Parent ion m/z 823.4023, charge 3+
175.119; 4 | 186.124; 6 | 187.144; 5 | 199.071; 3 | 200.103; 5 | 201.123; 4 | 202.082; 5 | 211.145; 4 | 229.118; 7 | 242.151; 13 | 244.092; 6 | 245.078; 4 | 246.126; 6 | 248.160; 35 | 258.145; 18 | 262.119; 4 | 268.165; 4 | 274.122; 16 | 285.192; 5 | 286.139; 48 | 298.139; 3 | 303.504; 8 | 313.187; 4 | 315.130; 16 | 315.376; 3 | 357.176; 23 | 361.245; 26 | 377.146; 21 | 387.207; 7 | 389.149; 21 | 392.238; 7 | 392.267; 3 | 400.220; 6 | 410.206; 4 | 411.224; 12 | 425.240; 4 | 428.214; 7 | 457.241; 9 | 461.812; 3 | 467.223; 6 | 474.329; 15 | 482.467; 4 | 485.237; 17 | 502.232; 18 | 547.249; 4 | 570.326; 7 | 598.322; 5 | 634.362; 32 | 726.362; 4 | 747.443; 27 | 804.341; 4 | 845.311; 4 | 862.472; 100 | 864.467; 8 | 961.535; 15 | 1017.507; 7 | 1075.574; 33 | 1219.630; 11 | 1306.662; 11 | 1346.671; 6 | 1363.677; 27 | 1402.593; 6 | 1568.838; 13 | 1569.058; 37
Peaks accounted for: 248.160 = y2 +TK; 361.245 = y3 +I; 474.329 = y4 +I; 634.362 = y5 +C[Carbamidomethyl]; 747.443 = y6 +I; 862.472 = y7 +D; 961.535 = y8 +V; 1075.574 = y9 +N; 1219.630 = y11 +GS; 1306.662 = y12 +S; 1363.677 = y13 +G; 286.139 = b3 +DGI; 357.176 = b4 +A; 428.214 = b5 +A; 485.237 = b6 +G; 598.322 = b7 +I; 1346.671 = y13-NH3; 410.206 = b5-H2O; 467.223 = b6-H2O; 258.145 = a3; 400.220 = a5; 457.241 = a6; 570.326 = a7; 200.103 = int. AAG; 201.123 = int. DI-CO; 202.082 = int. SN; 229.118 = int. DI; 242.151 = int. GIA; 246.126 = int. IC[Carbamidomethyl]-CO; 262.119 = int. FN; 274.122 = int. IC[Carbamidomethyl]; 313.187 = int. GIAA; 377.146 = int. FND; 387.207 = int. IC[Carbamidomethyl]I; 389.149 = int. DIC[Carbamidomethyl]; 502.232 = int. DIC[Carbamidomethyl]I
First choice: DGIAAGIFNDMGSGSNVDIC[Carbamidomethyl]IITK [0.99]
Formula: C104H170N28O37S2 | Monoisotopic mass: 2467.1723 Da | Intensity explained: 76% | Bonds covered: 16 of 23 | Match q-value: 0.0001 | Species: Schistosoma mansoni | Residues whose order the peaks leave open: D1-I3, F8-M11, G14-S15, T23-K24

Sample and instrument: The sample under study is from Schistosoma mansoni. Conditions of this sample: material: esophageal fragment; time: adult, 45 days after mouse infection. Digested with trypsin.